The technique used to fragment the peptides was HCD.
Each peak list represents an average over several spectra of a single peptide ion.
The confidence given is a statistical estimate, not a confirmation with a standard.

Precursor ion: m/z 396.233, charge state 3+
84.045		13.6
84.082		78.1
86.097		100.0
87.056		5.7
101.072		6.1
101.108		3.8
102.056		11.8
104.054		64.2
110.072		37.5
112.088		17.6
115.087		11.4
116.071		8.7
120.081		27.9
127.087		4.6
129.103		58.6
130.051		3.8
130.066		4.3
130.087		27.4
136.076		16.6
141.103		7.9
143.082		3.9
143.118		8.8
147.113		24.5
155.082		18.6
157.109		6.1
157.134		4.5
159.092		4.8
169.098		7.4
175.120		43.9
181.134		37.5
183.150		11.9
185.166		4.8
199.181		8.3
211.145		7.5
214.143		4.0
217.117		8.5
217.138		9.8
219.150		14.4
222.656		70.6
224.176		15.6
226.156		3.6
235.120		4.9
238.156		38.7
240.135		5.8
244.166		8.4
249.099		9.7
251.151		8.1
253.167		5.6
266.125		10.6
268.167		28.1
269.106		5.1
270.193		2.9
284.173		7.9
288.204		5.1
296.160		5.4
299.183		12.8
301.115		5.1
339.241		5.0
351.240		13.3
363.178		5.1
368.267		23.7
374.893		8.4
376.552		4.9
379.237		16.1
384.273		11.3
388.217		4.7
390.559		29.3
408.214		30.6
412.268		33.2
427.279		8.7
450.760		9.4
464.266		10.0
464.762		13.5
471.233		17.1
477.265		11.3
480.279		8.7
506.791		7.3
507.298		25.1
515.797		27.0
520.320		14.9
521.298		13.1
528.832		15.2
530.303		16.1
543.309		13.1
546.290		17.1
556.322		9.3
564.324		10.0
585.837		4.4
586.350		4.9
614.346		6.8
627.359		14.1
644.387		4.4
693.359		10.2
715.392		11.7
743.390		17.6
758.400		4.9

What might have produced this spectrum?
RAAIMAEIRR
Conf.: 99%

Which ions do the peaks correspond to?
84.045 = immonium E-H2O | 86.097 = immonium L/I | 102.056 = immonium E | 104.054 = immonium M | 112.088 = immonium R-NH3 | 157.109 = y1-H2O | 175.120 = y1 | 214.143 = y3-NH3++ | 222.656 = y3++ | 299.183 = b3 | 384.273 = a4 | 388.217 = y6++ | 390.559 = parent-NH3+++ | 412.268 = b4 | 427.279 = y3-NH3 | 480.279 = y8++ | 506.791 = b9++ | 515.797 = y9++ | 543.309 = b5 | 556.322 = y4-NH3 | 586.350 = a6 | 614.346 = b6 | 627.359 = y5-NH3 | 644.387 = y5 | 715.392 = a7 | 743.390 = b7 | 758.400 = y6-NH3

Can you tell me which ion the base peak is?
m/z 86.097 is due to immonium L/I, that is, the immonium ion of leucine or isoleucine.

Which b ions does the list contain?
b3, b4, b5, b6, b7 and b9.

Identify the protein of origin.
Elongation factor P--(R)-beta-lysine ligase (epmA, P0A8N7), residues 19 to 28.

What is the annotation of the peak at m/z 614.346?
The ion b6 accounts for m/z 614.346: the first 6 residues (RAAIMA), charge 1+.